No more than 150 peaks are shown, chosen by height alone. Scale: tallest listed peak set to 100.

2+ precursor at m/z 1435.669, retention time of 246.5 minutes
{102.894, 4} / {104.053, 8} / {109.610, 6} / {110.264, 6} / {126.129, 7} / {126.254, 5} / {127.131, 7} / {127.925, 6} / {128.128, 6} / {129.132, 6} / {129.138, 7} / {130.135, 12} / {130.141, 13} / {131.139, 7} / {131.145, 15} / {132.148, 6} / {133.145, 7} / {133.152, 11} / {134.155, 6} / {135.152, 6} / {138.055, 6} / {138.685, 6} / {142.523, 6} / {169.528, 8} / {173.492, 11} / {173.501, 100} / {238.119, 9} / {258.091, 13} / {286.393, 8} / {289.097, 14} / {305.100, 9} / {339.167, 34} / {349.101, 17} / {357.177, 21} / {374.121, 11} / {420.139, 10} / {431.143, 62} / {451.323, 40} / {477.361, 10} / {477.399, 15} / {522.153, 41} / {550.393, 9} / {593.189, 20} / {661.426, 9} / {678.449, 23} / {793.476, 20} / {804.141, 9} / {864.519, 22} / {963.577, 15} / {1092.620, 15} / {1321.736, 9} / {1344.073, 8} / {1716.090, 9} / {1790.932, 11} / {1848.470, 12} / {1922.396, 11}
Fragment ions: 104.053 imm. M, 126.129 reporter ion, 127.131 reporter ion, 128.128 reporter ion, 129.132 reporter ion, 129.138 reporter ion, 130.135 reporter ion, 130.141 reporter ion, 131.139 reporter ion, 131.145 reporter ion, 132.148 reporter ion, 133.145 reporter ion, 133.152 reporter ion, 134.155 reporter ion, 135.152 reporter ion, 289.097 int(C[Carbamidomethyl]GA), 305.100 b(2), 339.167 int(QEV-H2O), 349.101 int(MC[Carbamidomethyl]G), 357.177 int(QEV), 420.139 int(MC[Carbamidomethyl]GA), 451.323 y(1), 522.153 b(4), 550.393 y(2), 593.189 b(5), 661.426 y(3)-NH3, 678.449 y(3), 793.476 y(4), 864.519 y(5), 963.577 y(6), 1092.620 y(7), 1321.736 y(9), 1790.932 y(14)
Matches:
1) [Acetyl]-MMC[Carbamidomethyl]GAPSATMPATAETQEVADQVK[TMTpro] (99%)
Elemental formula: C112[13C]7H197N29[15N]2O42S4; Share of listed intensity explained: 57%; Bond coverage: 12 of 23; Protein match: Cystatin-B (Cstb, Q62426); Species: Mus musculus; Observed mass: 2869.323 Da; Order not fixed by the main ion series: M1-M2, C3-G4, P6-M10, P11-E15, T16-Q17

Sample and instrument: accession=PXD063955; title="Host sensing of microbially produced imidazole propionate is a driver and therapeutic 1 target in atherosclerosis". In terms of species, the sample is from Mus musculus. The enzyme used for digestion was trypsin. For these measurements the instrument was Orbitrap Fusion and fragmentation was done by HCD.